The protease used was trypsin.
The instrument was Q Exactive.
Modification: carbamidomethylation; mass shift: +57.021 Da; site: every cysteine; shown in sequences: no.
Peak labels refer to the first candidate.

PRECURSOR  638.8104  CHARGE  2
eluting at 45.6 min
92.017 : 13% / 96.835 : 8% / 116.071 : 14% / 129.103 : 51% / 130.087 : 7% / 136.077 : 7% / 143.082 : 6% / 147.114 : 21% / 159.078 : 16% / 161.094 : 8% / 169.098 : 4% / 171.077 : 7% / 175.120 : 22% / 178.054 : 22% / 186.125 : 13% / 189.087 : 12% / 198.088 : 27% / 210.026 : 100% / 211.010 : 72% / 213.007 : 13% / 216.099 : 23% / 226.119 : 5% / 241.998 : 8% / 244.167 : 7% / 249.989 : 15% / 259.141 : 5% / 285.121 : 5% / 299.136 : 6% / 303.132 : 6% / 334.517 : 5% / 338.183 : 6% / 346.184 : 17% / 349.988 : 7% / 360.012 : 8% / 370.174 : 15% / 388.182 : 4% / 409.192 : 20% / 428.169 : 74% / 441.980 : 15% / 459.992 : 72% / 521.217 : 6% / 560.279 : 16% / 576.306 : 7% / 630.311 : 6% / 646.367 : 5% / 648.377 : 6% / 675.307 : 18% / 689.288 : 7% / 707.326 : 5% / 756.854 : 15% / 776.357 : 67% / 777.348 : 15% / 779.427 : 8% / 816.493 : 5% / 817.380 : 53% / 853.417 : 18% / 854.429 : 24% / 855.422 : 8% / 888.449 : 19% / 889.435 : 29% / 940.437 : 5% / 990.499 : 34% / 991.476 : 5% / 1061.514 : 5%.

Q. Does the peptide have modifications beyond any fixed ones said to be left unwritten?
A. No, none to report.

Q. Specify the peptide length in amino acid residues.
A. It has 13 residues.

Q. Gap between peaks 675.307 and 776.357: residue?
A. A difference of 101.050 is observed; it matches threonine (T), residue mass 101.048.

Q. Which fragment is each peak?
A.
m/z 175.12: y1
m/z 346.18: y3
m/z 560.28: y5
m/z 675.31: y6
m/z 776.36: y7
m/z 889.44: y8
m/z 990.50: y9
m/z 1061.51: y10
m/z 159.08: b2
m/z 216.10: b3
m/z 388.18: b5
m/z 198.09: b3-H2O
m/z 370.17: b5-H2O

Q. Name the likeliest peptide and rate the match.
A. ASGATITDVDGNR
Estimated probability: 99%

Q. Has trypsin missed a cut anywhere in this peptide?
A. No missed sites.

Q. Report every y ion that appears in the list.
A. y1, y3, y5, y6, y7, y8, y9 and y10.

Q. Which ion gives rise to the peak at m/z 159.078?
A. mz=159.078; ion=b2; description=the first 2 residues (AS), charge 1+